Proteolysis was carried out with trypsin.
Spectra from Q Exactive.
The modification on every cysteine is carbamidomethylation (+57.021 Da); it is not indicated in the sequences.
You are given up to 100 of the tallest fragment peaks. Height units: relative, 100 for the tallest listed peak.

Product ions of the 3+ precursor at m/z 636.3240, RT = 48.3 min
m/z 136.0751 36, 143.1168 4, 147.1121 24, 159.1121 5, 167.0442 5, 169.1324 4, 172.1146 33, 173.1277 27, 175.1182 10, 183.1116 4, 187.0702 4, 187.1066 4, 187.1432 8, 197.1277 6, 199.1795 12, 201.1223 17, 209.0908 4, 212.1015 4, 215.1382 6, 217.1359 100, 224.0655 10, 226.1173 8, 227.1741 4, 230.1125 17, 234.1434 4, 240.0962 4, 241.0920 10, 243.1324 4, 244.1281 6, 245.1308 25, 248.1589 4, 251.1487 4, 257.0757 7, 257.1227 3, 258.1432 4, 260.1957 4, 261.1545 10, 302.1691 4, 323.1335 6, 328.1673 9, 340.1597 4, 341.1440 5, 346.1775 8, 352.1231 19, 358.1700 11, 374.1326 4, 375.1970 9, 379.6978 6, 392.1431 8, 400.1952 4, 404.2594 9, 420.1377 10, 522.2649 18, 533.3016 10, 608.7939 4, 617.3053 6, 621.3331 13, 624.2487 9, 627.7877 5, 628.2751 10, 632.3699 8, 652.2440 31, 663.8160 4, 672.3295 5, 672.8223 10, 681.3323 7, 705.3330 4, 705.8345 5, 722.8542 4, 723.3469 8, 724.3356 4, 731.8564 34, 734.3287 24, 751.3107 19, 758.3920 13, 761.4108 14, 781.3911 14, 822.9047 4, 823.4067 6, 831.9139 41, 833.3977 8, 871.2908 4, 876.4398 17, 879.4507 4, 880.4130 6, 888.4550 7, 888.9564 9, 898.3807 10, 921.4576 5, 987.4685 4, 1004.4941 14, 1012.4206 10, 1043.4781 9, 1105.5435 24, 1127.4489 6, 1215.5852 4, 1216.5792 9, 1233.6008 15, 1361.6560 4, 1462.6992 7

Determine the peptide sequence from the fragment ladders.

Precursor m/z 636.3240, charge 3+, neutral mass 1905.950 Da.

In the y series, reading runs from the C-terminus and begins at water plus a proton (19.018):
y1 147.1121: +128.0943 = K
y2 248.1589: +101.0468 = T
y3 404.2594: +156.1005 = R
y4 533.3016: +129.0422 = E
y5 632.3699: +99.0683 = V
y6 761.4108: +129.0409 = E
y7 876.4398: +115.0290 = D
y8 1004.4941: +128.0543 = Q
y9 1105.5435: +101.0494 = T
y10 1233.6008: +128.0573 = Q
y11 1361.6560: +128.0552 = Q
y12 1462.6992: +101.0432 = T
From: last y ion; to: whole peptide (MH+); difference: 444.26 = an unresolved gap

b series from the N-terminal end, starting value H+ (1.007):
b2 245.1308: +244.1235 = possibly F + P, or L/I + M
b3 346.1775: +101.0467 = T

Given the precursor mass, the b ion at 346.1775 and the y ion at 1462.6992 break bonds that are 99.09 apart: V

From these steps alone: [gap 244.1235]TVTQQTQDEVERTK.

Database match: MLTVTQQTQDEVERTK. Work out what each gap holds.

244.1235 = ML (calculated 244.125)
Peptide mass: 1905.947 Da (calculated).

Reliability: 0.99
Annotated peaks: [(147.1121, "y1 +K"), (248.1589, "y2 +T"), (404.2594, "y3 +R"), (533.3016, "y4 +E"), (632.3699, "y5 +V"), (761.4108, "y6 +E"), (876.4398, "y7 +D"), (1004.4941, "y8 +Q"), (1105.5435, "y9 +T"), (1233.6008, "y10 +Q"), (617.3053, "y10^2+"), (1361.6560, "y11 +Q"), (681.3323, "y11^2+"), (1462.6992, "y12 +T"), (731.8564, "y12^2+"), (781.3911, "y13^2+ +V"), (831.9139, "y14^2+ +T"), (888.4550, "y15^2+ +L"), (245.1308, "b2 +ML"), (346.1775, "b3 +T"), (987.4685, "y8-NH3"), (1215.5852, "y10-H2O"), (1216.5792, "y10-NH3"), (608.7939, "y10-NH3^2+"), (672.3295, "y11-H2O^2+"), (672.8223, "y11-NH3^2+"), (722.8542, "y12-H2O^2+"), (723.3469, "y12-NH3^2+"), (822.9047, "y14-H2O^2+"), (823.4067, "y14-NH3^2+"), (879.4507, "y15-H2O^2+"), (328.1673, "b3-H2O"), (217.1359, "a2"), (173.1277, "int. TV-CO"), (183.1116, "int. TV-H2O"), (187.1432, "int. LT-CO"), (197.1277, "int. LT-H2O"), (201.1223, "int. TV"), (212.1015, "int. TQ-H2O"), (215.1382, "int. LT"), (230.1125, "int. TQ"), (257.1227, "int. QQ"), (302.1691, "int. TVT"), (340.1597, "int. TQQ-H2O"), (358.1700, "int. TQQ"), (888.9564, "y15^2+ iso1")]